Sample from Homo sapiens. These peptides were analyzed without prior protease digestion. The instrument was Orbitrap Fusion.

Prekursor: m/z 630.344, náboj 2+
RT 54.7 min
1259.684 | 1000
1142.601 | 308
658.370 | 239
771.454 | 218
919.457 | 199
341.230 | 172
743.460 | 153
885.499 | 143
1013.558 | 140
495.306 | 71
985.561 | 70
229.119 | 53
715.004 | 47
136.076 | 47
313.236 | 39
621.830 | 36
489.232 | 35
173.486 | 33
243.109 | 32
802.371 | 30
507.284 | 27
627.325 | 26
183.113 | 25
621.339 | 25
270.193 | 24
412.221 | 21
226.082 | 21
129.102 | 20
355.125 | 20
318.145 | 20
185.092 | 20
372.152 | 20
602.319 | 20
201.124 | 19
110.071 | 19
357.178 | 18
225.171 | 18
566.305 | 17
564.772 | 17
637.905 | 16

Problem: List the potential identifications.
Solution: RLAPGYINQEV
How sure: very high

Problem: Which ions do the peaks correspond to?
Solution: {"Y immonium": 136.08, "y2-H2O": 229.12, "internal-NQ": 243.11, "b2": 270.19, "a3": 313.24, "internal-PGY": 318.15, "b3": 341.23, "y3-H2O": 357.18, "internal-NQE": 372.15, "y4": 489.23, "b5": 495.31, "b9 2+": 507.28, "y5": 602.32, "p-H2O 2+": 621.34, "p-NH3 2+": 621.83, "b6": 658.37, "a7": 743.46, "b7": 771.45, "b8": 885.50, "y8": 919.46, "a9": 985.56, "b9": 1013.56, "b10": 1142.60, "p": 1259.68}

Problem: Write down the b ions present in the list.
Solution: b2, b3, b5, b6, b7, b8, b9 and b10.

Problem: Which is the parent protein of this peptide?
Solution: F-box/LRR-repeat protein 18 (FBXL18, Q96ME1), residues 236 to 246.